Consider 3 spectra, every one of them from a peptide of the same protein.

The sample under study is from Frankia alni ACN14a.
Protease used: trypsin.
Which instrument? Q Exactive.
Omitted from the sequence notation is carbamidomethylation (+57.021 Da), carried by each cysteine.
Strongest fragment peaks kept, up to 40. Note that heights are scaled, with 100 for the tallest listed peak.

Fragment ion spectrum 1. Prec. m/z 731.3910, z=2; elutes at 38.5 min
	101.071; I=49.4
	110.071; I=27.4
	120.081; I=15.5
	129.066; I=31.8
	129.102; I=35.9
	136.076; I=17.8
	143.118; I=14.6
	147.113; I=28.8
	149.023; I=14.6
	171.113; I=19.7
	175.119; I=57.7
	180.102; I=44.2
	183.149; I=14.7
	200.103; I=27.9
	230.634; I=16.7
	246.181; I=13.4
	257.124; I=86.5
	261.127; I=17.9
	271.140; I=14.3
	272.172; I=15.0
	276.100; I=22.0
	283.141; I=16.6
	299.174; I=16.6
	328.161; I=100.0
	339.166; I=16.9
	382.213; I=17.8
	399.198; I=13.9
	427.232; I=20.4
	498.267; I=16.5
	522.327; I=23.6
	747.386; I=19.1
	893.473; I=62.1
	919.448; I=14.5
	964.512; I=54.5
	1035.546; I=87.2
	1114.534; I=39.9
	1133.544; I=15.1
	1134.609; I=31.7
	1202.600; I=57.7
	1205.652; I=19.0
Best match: GAQAVAAGAQDYLVK
Assignment confidence: very high
Interpreted peaks: {"328.161": "b4", "1035.546": "y10", "257.124": "b3", "893.473": "y8", "964.512": "y9", "101.071": "a2", "129.102": "y1-H2O", "129.066": "b2", "1134.609": "y11", "147.113": "y1", "200.103": "int(AQ)", "522.327": "y4", "427.232": "b5", "171.113": "int(AV)", "1205.652": "y12", "136.076": "imm. Y", "299.174": "int(QAV)", "498.267": "b6", "143.118": "int(AV-CO)", "271.140": "int(AQA)", "246.181": "y2"}

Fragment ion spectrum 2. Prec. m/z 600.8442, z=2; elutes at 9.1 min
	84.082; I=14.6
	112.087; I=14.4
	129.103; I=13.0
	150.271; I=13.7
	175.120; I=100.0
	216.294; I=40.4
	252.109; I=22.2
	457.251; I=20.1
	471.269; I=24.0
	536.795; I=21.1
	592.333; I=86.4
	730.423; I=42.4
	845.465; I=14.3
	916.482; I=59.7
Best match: KRADTAAQALR
Assignment confidence: very high
Interpreted peaks: {"175.120": "y1", "592.333": "parent-NH3 2+", "916.482": "y9", "730.423": "y7", "471.269": "b4", "536.795": "y10 2+", "457.251": "b9 2+", "84.082": "imm. K-NH3", "112.087": "imm. R-NH3"}

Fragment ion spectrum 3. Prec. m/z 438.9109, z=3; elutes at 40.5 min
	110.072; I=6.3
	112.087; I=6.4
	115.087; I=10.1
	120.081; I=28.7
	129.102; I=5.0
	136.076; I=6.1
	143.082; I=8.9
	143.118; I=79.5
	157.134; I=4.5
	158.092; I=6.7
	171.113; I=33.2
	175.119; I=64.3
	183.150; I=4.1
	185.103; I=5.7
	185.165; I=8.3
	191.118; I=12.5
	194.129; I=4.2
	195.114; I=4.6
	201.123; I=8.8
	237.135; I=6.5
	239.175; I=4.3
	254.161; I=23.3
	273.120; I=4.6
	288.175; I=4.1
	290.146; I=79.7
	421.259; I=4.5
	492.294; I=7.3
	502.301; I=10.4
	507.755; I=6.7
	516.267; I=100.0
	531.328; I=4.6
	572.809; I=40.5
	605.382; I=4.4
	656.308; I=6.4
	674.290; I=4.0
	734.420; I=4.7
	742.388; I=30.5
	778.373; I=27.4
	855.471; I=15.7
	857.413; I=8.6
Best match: GLLPRPLYDDR
Assignment confidence: very high
Interpreted peaks: {"516.267": "y8 2+", "290.146": "y2", "143.118": "a2", "175.119": "y1", "572.809": "y9 2+", "171.113": "b2", "742.388": "int(PRPLYD)", "778.373": "y6", "254.161": "int(PR)", "507.755": "y8-NH3 2+", "158.092": "y1-NH3", "112.087": "imm. R-NH3", "136.076": "imm. Y", "273.120": "y2-NH3"}

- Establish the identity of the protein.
  Sensory transduction histidine kinase (FRAAL0651, Q0RSX9).

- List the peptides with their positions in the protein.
  GAQAVAAGAQDYLVK (97-111), KRADTAAQALR (130-140), GLLPRPLYDDR (155-165).

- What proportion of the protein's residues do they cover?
  Covered: 37 of 388 residues = 10%.